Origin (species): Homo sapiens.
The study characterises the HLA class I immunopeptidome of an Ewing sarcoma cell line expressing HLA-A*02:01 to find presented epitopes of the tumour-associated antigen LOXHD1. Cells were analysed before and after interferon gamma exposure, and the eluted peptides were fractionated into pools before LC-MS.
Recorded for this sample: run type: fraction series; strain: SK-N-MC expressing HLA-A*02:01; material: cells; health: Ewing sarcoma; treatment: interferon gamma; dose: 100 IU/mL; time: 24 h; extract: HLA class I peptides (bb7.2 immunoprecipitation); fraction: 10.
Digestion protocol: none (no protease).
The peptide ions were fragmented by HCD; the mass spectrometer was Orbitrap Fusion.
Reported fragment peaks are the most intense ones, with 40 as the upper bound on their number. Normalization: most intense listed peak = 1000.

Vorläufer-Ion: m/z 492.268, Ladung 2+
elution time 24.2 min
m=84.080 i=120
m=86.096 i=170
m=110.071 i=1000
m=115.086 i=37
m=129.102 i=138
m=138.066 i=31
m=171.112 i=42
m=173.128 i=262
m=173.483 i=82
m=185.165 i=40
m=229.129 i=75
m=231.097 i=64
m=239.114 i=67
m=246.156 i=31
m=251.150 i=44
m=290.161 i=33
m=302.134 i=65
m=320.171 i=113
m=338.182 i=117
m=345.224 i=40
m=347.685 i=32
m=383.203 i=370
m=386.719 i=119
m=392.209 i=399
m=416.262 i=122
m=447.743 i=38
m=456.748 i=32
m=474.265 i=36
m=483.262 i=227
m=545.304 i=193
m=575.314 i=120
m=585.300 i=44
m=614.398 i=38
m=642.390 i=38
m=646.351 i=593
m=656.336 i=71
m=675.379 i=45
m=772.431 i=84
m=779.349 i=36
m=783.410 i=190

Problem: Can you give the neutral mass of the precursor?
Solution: 982.521 Da, where the mass equals 2 times (m/z − 1.00728).

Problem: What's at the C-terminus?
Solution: A = alanine.

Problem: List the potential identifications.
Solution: SLHTEAVRA
Assignment confidence: 99%

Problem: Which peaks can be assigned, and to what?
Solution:
246.156	y2
345.224	y3
416.262	y4
545.304	y5
646.351	y6
783.410	y7
392.209	y7^2
338.182	b3
447.743	b8^2
229.129	y2-17
383.203	y7-18^2
320.171	b3-18
173.128	a2
483.262	precursor-18^2
171.112	internal AV
231.097	internal TE
239.114	internal HT
251.150	internal LH
302.134	internal TEA
86.096	Imm-L/I
110.071	Imm-H

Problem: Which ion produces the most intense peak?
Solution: The peak at m/z 110.071 is assigned to Imm-H, which represents the immonium ion of histidine.

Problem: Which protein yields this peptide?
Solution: WD repeat-containing protein 25 (WDR25, Q64LD2), residues 289 to 297.

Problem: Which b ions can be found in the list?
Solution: b3 and b8.